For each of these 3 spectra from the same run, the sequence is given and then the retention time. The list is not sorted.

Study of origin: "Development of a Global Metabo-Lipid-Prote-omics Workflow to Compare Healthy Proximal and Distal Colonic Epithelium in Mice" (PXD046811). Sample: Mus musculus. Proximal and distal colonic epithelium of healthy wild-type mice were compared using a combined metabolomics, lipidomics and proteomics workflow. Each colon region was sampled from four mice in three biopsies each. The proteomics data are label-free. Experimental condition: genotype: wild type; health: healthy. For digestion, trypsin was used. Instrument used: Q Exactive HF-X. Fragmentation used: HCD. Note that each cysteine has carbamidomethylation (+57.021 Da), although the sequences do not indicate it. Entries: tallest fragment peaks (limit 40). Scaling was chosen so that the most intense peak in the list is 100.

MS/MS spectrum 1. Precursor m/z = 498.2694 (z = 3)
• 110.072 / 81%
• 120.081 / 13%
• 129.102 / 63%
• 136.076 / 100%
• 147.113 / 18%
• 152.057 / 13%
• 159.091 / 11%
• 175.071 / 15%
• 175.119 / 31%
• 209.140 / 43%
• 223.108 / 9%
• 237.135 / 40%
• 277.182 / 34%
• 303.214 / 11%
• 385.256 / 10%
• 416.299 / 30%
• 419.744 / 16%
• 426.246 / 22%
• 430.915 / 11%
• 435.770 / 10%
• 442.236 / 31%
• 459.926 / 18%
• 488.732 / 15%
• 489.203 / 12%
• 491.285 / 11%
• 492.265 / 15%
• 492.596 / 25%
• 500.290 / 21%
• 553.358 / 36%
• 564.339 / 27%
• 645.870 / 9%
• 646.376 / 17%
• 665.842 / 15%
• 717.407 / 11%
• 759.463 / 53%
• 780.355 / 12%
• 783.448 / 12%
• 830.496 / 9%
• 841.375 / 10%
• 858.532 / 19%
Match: DSYKEFAVHLKR
Probability: 0.99
Fragment annotation: 136.076 [immonium Y] | 110.072 [immonium H] | 209.140 [VH-CO internal] | 237.135 [VH internal] | 553.358 [y4] | 277.182 [y4(2+)] | 175.119 [y1] | 416.299 [y3] | 564.339 [y9(2+)] | 492.596 [precursor-NH3(3+)] | 500.290 [y8(2+)] | 459.926 [y11(3+)] | 175.071 [a2] | 492.265 [precursor-H2O(3+)] | 120.081 [immonium F] | 303.214 [y2] | 430.915 [y10(3+)] | 491.285 [y8-H2O(2+)] | 435.770 [y7(2+)] | 841.375 [b7] | 645.870 [y10(2+)]
Recorded at 51.4 min

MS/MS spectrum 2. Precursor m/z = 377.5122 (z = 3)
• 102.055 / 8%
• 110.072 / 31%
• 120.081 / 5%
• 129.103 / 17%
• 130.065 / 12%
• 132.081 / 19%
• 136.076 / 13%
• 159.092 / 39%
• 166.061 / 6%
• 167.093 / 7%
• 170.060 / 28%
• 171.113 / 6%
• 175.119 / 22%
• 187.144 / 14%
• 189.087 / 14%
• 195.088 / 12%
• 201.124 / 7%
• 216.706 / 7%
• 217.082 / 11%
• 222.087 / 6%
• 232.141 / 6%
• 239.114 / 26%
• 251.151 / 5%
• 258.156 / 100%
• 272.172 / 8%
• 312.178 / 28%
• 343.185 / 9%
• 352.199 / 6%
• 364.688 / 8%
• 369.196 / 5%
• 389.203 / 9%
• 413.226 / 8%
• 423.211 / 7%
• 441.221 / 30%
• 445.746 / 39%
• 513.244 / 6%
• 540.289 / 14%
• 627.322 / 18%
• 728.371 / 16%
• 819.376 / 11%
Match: WSETSVEHR
Probability: 0.99
Fragment annotation: 159.092 [immonium W] | 110.072 [immonium H] | 441.221 [y3] | 312.178 [y2] | 175.119 [y1] | 627.322 [y5] | 728.371 [y6] | 540.289 [y4] | 102.055 [immonium E] | 364.688 [y6(2+)] | 423.211 [y3-H2O]
Recorded at 35.6 min

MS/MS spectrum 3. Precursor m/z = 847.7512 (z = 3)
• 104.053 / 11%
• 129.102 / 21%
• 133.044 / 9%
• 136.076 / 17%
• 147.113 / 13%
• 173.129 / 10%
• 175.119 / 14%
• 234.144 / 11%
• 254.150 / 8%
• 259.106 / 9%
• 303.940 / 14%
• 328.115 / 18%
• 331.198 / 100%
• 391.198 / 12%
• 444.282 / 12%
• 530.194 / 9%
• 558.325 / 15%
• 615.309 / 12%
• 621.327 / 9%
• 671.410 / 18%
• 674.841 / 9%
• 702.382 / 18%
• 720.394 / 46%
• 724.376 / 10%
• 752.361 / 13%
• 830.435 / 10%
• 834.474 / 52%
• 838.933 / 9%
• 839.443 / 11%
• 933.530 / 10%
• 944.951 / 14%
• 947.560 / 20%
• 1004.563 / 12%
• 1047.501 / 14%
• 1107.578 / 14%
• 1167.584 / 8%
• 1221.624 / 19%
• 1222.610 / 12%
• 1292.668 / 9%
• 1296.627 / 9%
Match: YDKLTVPDDMAANCIYLNIPSK
Probability: 0.99
Fragment annotation: 331.198 [y3] | 834.474 [y7] | 720.394 [b6] | 129.102 [y1-H2O] | 947.560 [y8] | 1221.624 [y10] | 671.410 [y6] | 702.382 [b6-H2O] | 328.115 [PDD internal] | 136.076 [immonium Y] | 558.325 [y5] | 1047.501 [b9] | 147.113 [y1] | 391.198 [YLN internal] | 444.282 [y4] | 104.053 [immonium M] | 234.144 [y2] | 133.044 [immonium C(cam)] | 621.327 [b5] | 530.194 [PDDMA internal] | 1292.668 [y11]
Recorded at 92.6 min